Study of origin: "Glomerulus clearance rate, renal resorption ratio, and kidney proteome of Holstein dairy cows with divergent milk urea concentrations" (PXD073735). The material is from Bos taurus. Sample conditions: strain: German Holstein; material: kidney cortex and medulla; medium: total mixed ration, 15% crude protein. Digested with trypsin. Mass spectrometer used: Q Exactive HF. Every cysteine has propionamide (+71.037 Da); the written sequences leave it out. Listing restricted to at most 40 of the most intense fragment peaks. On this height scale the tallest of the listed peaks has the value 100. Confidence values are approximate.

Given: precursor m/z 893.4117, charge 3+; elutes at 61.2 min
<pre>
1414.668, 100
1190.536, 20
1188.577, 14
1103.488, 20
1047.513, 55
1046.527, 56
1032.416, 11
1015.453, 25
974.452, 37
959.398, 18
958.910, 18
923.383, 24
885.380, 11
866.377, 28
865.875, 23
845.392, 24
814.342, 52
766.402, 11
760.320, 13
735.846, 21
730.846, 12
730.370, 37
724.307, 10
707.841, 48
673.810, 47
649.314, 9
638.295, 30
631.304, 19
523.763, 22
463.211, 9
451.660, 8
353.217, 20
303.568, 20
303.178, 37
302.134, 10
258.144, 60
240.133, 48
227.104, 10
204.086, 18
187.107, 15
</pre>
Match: SVDSFLLADGPEEQPHAAPPESTHM[Oxidation] (0.90)
Formula: C115H172N30O42S
Mass error: +6.2 ppm
Bonds covered: 10 of 24
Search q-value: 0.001
Protein match: Sodium/hydrogen exchanger (SLC9A3, F1MU00)
Species: Bos taurus
Observed mass: 2677.213 Da
Identified fragments: b2 at 187.107, int(AAP) at 240.133, b3 at 302.134, b6-H2O at 631.304, b6 at 649.314, y13^2+ at 724.307, y7 at 814.342, y16^2+ at 865.875, y16^2+ isotope at 866.377, y8 at 885.380, y17^2+ at 923.383, y18^2+ at 958.910, y19^2+ at 1015.453, y11 at 1190.536